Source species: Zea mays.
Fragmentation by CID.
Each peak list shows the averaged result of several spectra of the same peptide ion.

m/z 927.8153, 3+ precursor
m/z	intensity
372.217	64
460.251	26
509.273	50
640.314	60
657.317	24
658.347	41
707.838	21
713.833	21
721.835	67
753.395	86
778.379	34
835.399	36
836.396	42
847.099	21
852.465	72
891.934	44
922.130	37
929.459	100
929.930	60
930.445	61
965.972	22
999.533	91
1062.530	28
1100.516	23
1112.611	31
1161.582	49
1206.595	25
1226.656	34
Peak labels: [(372.217, "y4"), (509.273, "y5 +H"), (640.314, "y6 +M"), (753.395, "y7 +L"), (852.465, "y8 +V"), (999.533, "y9 +F"), (1112.611, "y10 +L"), (1226.656, "y11 +N"), (1062.530, "y19++"), (1161.582, "y21++ +PT"), (460.251, "b4"), (658.347, "b6 +PT"), (1100.516, "b10"), (657.317, "b12++ +VN"), (721.835, "b13++ +E"), (778.379, "b14++ +I"), (835.399, "b15++ +N"), (891.934, "b16++ +L"), (922.130, "precursor-NH3+++")]
Sequence: MISKPTPETDVNEINLFVLMHPAGK, probability 99%
Molecular formula: C124H201N31O37S2
Calculated mass: 2780.4241 Da
Intensity explained: 71%
Backbone bonds with an ion: 13 of 24
Order not shown by the fragments: M1-K4, P5-T6, P7-D10, V11-N12, P22-K25